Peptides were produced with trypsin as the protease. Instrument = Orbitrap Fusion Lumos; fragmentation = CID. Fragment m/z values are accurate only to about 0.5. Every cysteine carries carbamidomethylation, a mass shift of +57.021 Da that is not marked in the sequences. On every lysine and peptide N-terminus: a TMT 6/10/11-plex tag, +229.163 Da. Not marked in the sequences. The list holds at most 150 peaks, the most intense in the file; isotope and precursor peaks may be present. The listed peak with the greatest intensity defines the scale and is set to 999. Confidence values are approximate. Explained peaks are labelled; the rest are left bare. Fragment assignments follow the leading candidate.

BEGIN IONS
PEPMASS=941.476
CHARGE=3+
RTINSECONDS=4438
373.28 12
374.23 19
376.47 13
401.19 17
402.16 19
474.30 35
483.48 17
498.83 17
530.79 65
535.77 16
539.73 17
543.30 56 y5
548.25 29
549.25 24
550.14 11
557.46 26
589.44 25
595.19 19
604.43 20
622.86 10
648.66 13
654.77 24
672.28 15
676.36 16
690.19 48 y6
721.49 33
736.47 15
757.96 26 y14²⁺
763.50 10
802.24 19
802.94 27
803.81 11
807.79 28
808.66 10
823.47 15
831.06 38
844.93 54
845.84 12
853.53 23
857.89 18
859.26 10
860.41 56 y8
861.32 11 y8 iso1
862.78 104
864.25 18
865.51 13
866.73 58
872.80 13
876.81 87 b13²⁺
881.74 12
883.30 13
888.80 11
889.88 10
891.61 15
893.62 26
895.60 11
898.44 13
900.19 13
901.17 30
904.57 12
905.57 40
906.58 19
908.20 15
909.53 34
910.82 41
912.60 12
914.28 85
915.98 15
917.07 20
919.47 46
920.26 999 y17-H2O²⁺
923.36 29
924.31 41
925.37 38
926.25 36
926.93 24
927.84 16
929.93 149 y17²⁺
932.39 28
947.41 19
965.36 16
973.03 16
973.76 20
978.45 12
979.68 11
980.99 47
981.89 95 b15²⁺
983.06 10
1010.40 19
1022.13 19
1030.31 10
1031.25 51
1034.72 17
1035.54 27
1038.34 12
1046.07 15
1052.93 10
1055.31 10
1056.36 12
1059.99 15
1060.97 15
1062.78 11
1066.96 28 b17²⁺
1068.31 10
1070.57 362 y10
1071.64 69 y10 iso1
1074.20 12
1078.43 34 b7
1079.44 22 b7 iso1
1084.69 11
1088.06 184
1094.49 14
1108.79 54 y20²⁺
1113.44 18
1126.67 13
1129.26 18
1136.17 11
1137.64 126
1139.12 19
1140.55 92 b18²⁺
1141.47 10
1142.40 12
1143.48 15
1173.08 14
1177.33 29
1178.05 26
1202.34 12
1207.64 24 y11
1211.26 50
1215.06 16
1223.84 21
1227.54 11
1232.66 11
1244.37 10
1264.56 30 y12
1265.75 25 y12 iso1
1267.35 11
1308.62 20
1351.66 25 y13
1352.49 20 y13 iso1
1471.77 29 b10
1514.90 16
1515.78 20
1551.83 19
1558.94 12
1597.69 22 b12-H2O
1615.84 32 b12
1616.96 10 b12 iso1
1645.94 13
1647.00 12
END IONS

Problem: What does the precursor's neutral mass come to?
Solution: 2821.406 Da; that is (m/z − 1.00728) times 3.

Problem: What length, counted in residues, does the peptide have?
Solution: Peptide length = 23 residues.

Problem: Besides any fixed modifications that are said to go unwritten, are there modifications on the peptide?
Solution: Yes. Present: oxidation on M1.

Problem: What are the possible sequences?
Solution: {"M(ox)TEEQTLVMYSGHPLGLFPSSPR": "very strong, 99%"}

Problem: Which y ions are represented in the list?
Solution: y5, y6, y8, y10, y11, y12, y13, y14, y17 and y20.